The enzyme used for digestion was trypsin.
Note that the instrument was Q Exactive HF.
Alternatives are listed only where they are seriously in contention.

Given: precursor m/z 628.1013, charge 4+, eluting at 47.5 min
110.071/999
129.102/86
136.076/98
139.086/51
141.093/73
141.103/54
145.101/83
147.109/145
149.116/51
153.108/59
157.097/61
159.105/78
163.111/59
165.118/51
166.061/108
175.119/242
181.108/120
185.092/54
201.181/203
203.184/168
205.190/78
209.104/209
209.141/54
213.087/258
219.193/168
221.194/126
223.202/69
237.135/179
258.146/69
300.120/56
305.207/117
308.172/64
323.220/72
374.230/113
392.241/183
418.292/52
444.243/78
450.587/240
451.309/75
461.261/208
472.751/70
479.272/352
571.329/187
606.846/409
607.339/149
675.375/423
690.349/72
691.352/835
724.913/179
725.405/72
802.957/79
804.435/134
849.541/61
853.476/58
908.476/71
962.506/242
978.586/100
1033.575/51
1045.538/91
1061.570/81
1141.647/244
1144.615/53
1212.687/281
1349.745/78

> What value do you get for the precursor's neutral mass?
2508.376 Da, the result of (m/z minus 1.00728) times 4.

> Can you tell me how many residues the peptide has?
It has 17 residues.

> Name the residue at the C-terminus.
Arginine [R].

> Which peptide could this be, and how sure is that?
* [+304.2054]-SSPDLTGVVHAYEELK[+304.2054]R, 0.99

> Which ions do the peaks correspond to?
y1 175.119, y4 849.541, y5 978.586, y6 1141.647, y6++ 571.329, y7 1212.687, y7++ 606.846, y8 1349.745, y8++ 675.375, y8+++ 450.587, y9++ 724.913, y11++ 802.957, y12++ 853.476, b1 392.241, b2 479.272, b4 691.352, b5 804.435, b7 962.506, b8 1061.570, b2-H2O 461.261, a8 1033.575, internal GV-CO 129.102, internal GV 157.097, internal HA-CO 181.108, internal SP 185.092, internal HA 209.104, internal VH-CO 209.141, internal PD 213.087, internal VH 237.135, internal TGV 258.146, internal SPD 300.120, internal VHA 308.172, H immonium 110.071, Y immonium 136.076

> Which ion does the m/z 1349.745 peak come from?
The ion y8 gives the peak at m/z 1349.745; it corresponds to the last 8 residues (HAYEELKR), charge 1+.

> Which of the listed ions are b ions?
b1, b2, b4, b5, b7 and b8.

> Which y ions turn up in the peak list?
y1, y4, y5, y6, y7, y8, y9, y11 and y12.

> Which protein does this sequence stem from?
Target of myb1 like 2 membrane trafficking protein (TOM1L2, A0A452G0U0), residues 130 to 146; the same sequence is also encoded elsewhere (other genes: 2).